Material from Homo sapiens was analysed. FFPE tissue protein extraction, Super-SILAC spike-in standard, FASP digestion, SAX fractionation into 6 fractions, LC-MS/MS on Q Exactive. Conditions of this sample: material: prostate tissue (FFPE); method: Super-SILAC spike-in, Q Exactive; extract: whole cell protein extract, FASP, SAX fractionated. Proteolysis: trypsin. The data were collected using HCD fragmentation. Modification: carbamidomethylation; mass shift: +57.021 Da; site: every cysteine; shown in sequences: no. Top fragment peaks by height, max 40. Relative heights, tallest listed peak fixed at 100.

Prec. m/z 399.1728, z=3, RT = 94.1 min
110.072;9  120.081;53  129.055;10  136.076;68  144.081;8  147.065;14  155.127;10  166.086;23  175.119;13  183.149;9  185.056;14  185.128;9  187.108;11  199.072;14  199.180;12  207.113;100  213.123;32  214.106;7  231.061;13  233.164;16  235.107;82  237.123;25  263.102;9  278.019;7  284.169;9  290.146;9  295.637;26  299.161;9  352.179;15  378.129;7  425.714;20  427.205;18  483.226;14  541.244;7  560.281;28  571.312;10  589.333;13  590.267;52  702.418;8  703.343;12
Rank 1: DN[Deamidated]DFIYHDR (prob. 99%)
Modified residues: deamidation on N2
Formula: C52H70N14O19
Explained intensity: 39%
Organism: Homo sapiens
Order not fixed by the main ion series: D1-N2
Peak annotations: 175.119 is y1 | 290.146 is y2 | 427.205 is y3 | 214.106 is y3(2+) | 590.267 is y4 | 295.637 is y4(2+) | 352.179 is y5(2+) | 425.714 is y6(2+) | 483.226 is y7(2+) | 231.061 is b2 | 378.129 is N[Deamidated]DF internal | 110.072 is imm(H) | 120.081 is imm(F) | 136.076 is imm(Y)